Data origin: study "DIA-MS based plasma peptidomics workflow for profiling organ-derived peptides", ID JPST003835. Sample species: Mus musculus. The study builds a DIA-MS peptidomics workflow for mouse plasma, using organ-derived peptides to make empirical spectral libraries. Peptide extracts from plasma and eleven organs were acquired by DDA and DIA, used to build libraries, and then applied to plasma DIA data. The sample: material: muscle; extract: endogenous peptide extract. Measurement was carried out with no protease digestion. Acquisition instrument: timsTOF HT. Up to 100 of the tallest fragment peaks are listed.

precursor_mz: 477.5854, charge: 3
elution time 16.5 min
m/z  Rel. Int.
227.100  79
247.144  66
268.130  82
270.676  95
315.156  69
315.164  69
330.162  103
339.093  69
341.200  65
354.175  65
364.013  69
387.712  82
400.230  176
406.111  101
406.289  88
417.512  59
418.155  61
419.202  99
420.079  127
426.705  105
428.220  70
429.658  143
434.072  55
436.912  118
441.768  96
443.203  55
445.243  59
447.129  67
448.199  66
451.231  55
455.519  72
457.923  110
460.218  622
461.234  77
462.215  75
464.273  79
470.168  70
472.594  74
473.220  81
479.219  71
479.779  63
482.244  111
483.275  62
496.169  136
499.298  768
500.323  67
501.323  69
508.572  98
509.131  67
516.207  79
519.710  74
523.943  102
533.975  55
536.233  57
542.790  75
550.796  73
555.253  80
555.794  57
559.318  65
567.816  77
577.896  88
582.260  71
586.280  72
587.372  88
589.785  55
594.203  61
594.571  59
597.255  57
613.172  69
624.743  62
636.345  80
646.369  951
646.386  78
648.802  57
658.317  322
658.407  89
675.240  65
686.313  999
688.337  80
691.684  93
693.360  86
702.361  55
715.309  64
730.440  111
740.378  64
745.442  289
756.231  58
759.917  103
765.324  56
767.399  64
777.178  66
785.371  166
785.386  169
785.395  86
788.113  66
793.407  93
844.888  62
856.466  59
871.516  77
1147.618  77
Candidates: {"RSSEPEVFVRPQ": "99%"}
Mods: none
Molecular formula: C62H99N19O20
Precursor mass error: +2.1 ppm
Backbone bonds with an ion: 6 of 11
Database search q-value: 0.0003
Observed mass: 1429.734 Da
Residues the ladder does not order: R1-S3, P5-E6, R10-Q12
Fragment ions: 227.100 [y2-NH3] | 400.230 [y3] | 460.218 [b4] | 499.298 [y4] | 550.796 [y9^2+] | 646.369 [y5] | 658.317 [a6] | 686.313 [b6] | 745.442 [y6] | 785.386 [b7] | 856.466 [y7-H2O]